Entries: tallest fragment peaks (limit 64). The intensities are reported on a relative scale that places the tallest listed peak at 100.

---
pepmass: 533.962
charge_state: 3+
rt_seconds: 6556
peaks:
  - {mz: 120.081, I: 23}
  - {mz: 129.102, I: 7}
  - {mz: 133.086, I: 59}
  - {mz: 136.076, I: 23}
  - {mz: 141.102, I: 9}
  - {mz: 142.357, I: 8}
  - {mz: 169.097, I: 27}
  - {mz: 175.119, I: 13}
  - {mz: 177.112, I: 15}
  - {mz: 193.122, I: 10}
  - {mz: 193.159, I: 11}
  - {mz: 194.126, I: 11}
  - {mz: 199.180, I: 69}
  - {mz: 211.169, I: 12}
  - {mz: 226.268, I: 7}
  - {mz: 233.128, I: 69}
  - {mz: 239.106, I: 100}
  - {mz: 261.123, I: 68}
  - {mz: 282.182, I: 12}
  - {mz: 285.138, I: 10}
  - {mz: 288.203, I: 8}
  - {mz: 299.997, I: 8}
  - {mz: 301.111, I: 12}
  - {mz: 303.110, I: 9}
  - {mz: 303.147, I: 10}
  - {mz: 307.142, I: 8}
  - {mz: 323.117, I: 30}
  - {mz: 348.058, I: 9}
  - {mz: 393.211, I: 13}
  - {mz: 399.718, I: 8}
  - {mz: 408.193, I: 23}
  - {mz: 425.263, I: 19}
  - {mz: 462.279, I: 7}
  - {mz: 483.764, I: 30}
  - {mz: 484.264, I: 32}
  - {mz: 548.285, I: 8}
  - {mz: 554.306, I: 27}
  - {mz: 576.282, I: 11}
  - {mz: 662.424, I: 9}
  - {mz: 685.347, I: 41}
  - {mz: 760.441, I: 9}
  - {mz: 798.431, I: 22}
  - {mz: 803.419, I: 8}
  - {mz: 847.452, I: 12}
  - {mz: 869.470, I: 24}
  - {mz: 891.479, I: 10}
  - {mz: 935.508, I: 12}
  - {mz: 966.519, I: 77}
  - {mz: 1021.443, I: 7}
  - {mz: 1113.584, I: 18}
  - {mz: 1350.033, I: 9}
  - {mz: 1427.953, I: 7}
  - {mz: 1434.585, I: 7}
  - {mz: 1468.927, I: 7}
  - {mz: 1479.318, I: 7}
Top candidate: LLPYFPAIMEHLR
Chance of being right: 99%
Alternative assignments: none close
Molecular formula: C77H118N18O17S | Monoisotopic mass: 1598.8643 Da | Matched intensity: 43% | Backbone bonds with an ion: 9 of 12 | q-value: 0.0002 | Protein match: Importin-4 (IPO4, Q8TEX9) | Protein's organism: Homo sapiens | Termini: one end was not made by the enzyme | Residues whose order the peaks leave open: L1-Y4
Assigned peaks: 966.519 y(8), 199.180 a(2), 685.347 y(5), 484.264 y(8)++ iso1, 483.764 y(8)++, 554.306 y(4), 869.470 y(7), 120.081 Imm-F, 136.076 Imm-Y, 408.193 internal PYF, 798.431 y(6), 425.263 y(3), 1113.584 y(9), 175.119 y(1), 282.182 internal PAI, 576.282 internal PYFPA, 399.718 y(6)++, 288.203 y(2)

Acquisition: Sample species: Homo sapiens. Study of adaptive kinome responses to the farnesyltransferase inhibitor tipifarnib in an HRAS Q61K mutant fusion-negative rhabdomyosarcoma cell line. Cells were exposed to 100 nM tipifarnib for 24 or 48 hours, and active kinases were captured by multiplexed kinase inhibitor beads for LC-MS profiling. Sample conditions: strain: SMS-CTR; material: rhabdomyosarcoma cell line; genotype: HRAS Q61K mutant; extract: multiplexed kinase inhibitor bead enrichment. Digested with trypsin. Instrument: Q Exactive HF, HCD.